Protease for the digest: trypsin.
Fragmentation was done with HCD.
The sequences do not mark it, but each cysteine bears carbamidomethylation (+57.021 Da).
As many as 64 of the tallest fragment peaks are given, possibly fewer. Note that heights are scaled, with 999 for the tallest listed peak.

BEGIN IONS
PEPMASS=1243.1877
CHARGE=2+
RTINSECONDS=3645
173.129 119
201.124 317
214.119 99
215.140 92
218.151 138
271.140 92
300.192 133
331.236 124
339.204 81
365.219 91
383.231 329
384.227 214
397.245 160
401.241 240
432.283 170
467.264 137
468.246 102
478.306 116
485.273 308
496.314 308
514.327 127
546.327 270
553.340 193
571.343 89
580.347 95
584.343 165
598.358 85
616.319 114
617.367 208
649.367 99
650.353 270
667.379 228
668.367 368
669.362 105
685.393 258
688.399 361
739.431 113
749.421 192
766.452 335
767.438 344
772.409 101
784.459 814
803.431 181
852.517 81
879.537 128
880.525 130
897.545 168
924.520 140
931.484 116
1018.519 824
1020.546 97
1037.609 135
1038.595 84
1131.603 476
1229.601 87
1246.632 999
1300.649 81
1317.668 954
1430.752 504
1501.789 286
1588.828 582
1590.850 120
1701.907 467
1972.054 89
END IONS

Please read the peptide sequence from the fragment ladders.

Neutral precursor mass: 2484.361 Da, from m/z 1243.1877 at charge 2+.

y series, reading in from the C-terminus, initial value water plus a proton (19.018):
y2 218.151: +199.133 = tentatively A + K, order unknown
y3 331.236: +113.085 = L/I
y4 432.283: +101.047 = T
y5 546.327: +114.044 = N
y6 617.367: +71.040 = A
y7 688.399: +71.032 = A
y8 803.431: +115.032 = D
y9 931.484: +128.053 = Q
y10 1018.519: +87.035 = S
y11 1131.603: +113.084 = L/I
y12 1246.632: +115.029 = D
y13 1317.668: +71.036 = A
y14 1430.752: +113.084 = L/I
y15 1501.789: +71.037 = A
y16 1588.828: +87.039 = S
y17 1701.907: +113.079 = L/I
y(n) 1972.054: +270.147 = tentatively N + R, order unknown
How far from the last y ion to MH+? 513.31 = an unresolved gap

b series, reading in from the N-terminus, initial value a proton (1.007):
b2 201.124: +200.117 = tentatively L/I + S, or T + V, order unknown
b3 300.192: +99.068 = V
b4 401.241: +101.049 = T
b5 514.327: +113.086 = L/I
b6 571.343: +57.016 = G
b7 685.393: +114.050 = N
b8 784.459: +99.066 = V
b9 897.545: +113.086 = L/I

Result: {200.117}VTLGNVLSALADLSQDAANTL{199.133}, incomplete where a mass is shown. L stands for leucine or isoleucine, which have the same mass.

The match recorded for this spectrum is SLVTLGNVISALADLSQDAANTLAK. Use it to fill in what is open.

200.117: SL, 200.116 by calculation
199.133: AK, 199.132 by calculation
Total: 2484.344 Da calculated, 2484.361 Da from the precursor.

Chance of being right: 0.99
Peak assignments:
mz,ion
173.129,a2
201.124,b2
214.119,internal NV
215.140,internal TL
218.151,y2
271.140,internal GNV
300.192,b3
331.236,y3
383.231,b4-H2O
384.227,internal LGNV
401.241,b4
432.283,y4
496.314,b5-H2O
514.327,b5
546.327,y5
553.340,b6-H2O
571.343,b6
617.367,y6
667.379,b7-H2O
668.367,b7-NH3
685.393,b7
688.399,y7
766.452,b8-H2O
767.438,b8-NH3
784.459,b8
803.431,y8
879.537,b9-H2O
880.525,b9-NH3
897.545,b9
931.484,y9
1018.519,y10
1037.609,b11-H2O
1038.595,b11-NH3
1131.603,y11
1229.601,y12-NH3
1246.632,y12
1300.649,y13-NH3
1317.668,y13
1430.752,y14
1501.789,y15
1588.828,y16
1701.907,y17
1972.054,y20